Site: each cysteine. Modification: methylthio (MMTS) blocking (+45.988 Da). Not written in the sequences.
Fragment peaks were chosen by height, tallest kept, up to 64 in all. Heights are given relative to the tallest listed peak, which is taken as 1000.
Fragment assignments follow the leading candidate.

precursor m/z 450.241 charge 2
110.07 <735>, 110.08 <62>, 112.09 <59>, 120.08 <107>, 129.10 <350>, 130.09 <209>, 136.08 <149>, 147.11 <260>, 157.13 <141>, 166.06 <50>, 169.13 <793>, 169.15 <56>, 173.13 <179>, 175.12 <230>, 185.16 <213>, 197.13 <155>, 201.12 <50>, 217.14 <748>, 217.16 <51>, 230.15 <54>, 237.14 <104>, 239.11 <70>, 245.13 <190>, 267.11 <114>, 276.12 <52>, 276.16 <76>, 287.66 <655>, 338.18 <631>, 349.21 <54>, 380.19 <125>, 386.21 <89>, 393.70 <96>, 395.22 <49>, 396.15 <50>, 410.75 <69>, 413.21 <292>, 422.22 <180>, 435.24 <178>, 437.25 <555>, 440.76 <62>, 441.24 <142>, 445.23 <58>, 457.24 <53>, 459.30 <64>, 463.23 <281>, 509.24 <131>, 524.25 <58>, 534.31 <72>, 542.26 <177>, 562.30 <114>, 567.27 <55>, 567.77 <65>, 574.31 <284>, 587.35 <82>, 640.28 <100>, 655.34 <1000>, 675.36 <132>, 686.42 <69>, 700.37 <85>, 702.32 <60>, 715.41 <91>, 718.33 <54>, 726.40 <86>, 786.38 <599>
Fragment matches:
mz,ion
110.07,immonium H
129.10,y1-H2O
130.09,y1-NH3
147.11,y1
217.14,a2
245.13,b2
276.16,y2
380.19,internal-LEH
393.70,y6 2+
396.15,internal-EHE
413.21,y3
509.24,internal-LEHE
524.25,y4-H2O
542.26,y4
655.34,y5
786.38,y6
First choice: LMLEHEK (prob. 90%)
Modified residues: none | Chemical formula: C39H66N10O12S | Calculated mass: 898.4582 Da | Backbone bonds with an ion: 6 of 6 | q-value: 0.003 | Precursor neutral mass: 898.467 Da | Residues the ladder does not order: none

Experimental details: Species sampled: Rattus norvegicus. Conditions of this sample: strain: BXH6 recombinant inbred; material: liver; genotype: Tuft1 nonsense mutant. Cleaved with trypsin. The instrument in this experiment was Orbitrap Exploris 480; ions were fragmented by HCD.